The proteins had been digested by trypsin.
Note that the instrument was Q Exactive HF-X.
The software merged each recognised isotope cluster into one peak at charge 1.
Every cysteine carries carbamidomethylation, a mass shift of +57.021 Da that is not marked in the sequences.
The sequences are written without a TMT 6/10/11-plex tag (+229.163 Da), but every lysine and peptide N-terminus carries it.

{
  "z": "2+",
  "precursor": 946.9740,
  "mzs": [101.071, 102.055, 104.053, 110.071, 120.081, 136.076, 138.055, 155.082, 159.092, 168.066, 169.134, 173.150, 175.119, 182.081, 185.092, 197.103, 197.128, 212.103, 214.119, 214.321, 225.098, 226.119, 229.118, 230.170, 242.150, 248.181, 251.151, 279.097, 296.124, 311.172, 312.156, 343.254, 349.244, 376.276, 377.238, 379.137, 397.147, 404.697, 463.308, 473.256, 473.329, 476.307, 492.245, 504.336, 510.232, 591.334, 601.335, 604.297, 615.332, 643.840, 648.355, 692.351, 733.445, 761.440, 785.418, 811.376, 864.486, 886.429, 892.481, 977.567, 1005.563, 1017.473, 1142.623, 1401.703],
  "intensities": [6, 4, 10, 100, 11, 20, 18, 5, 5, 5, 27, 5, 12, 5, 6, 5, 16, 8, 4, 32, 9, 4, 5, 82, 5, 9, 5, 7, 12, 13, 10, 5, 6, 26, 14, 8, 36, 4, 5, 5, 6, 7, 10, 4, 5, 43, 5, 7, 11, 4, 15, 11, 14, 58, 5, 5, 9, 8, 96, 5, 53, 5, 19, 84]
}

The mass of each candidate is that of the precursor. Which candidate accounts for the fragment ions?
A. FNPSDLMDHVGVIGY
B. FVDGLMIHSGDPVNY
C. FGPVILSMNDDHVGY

The answer is B, FVDGLMIHSGDPVNY.

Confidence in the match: very strong, 99%
Assigned peaks: {"imm. M": 104.053, "imm. H": 110.071, "imm. F": 120.081, "imm. Y": 136.076, "internal PV-CO": 169.134, "y1": 182.081, "internal HS-CO": 197.103, "internal PV": 197.128, "internal VN": 214.119, "internal HS": 225.098, "tag ion": 230.170, "internal IH": 251.151, "y2-NH3": 279.097, "y2": 296.124, "internal PVN": 311.172, "internal DPV": 312.156, "a1": 349.244, "b1": 377.238, "internal HSGD": 397.147, "b2": 476.307, "y4": 492.245, "b3": 591.334, "b9++": 615.332, "b10++": 643.840, "b4": 648.355, "b11-H2O++": 692.351, "a5": 733.445, "b5": 761.440, "a6": 864.486, "b6": 892.481, "a7": 977.567, "b7": 1005.563, "b8": 1142.623, "b11": 1401.703}